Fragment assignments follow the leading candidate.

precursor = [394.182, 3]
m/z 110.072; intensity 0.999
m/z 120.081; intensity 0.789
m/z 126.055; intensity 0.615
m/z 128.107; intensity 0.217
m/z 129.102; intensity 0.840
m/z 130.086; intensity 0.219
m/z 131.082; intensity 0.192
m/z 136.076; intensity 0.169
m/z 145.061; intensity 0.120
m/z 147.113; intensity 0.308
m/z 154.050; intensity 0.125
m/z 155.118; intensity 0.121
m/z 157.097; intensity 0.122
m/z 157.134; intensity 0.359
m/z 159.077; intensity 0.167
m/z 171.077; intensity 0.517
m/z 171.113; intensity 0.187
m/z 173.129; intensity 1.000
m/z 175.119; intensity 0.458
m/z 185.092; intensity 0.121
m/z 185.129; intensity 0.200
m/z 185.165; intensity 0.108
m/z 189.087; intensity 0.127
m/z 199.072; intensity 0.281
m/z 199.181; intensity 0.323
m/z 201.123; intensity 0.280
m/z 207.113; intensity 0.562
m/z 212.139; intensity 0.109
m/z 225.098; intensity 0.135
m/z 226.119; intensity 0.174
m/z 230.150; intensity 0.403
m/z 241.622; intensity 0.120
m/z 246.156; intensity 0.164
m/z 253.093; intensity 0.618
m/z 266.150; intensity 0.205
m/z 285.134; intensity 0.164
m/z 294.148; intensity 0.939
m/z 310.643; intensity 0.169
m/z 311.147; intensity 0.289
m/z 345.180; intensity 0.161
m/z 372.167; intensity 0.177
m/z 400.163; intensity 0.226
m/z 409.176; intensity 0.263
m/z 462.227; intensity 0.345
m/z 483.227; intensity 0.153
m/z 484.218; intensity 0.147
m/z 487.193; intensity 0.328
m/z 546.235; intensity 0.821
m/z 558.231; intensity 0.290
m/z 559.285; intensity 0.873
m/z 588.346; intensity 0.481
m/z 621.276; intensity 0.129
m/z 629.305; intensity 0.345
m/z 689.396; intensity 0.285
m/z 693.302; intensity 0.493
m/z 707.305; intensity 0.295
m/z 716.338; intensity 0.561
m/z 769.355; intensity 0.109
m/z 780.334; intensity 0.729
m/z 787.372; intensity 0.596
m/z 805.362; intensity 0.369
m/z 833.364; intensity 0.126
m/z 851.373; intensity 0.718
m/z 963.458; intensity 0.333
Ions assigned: 147.113 (y1 +K) | 294.148 (y2 +M[Oxidation]) | 409.176 (y3 +D) | 546.235 (y4 +H) | 693.302 (y5 +F) | 780.334 (y6 +S) | 851.373 (y7 +A) | 129.102 (y1-18) | 130.086 (y1-17) | 230.150 (y2-64) | 629.305 (y5-64) | 716.338 (y6-64) | 787.372 (y7-64) | 833.364 (y7-18) | 199.072 (b2-18) | 189.087 (a2) | 372.167 (int SFH) | 400.163 (int FHD) | 487.193 (int SFHD) | 110.072 (Imm-H) | 120.081 (Imm-F)
Proposed peptide: ESLASFHDM[Oxidation]K (99%)
Formula: C50H77N13O18S
Monoisotopic mass: 1179.5230 Da
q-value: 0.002
Neutral mass: 1179.524 Da
Order not shown by the fragments: E1-L3

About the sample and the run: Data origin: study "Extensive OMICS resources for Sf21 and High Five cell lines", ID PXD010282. The study covers Spodoptera frugiperda and Trichoplusia ni. Conditions of this sample: strain: Sf21; material: cells; extract: tryptic peptides, high pH reversed-phase prefractionated; method: MaxQuant Andromeda peak list, HCD FTMS. Proteins were cut into peptides with trypsin. The peak lists were processed by MaxQuant, which moves fragments of known charge to their 1+ m/z.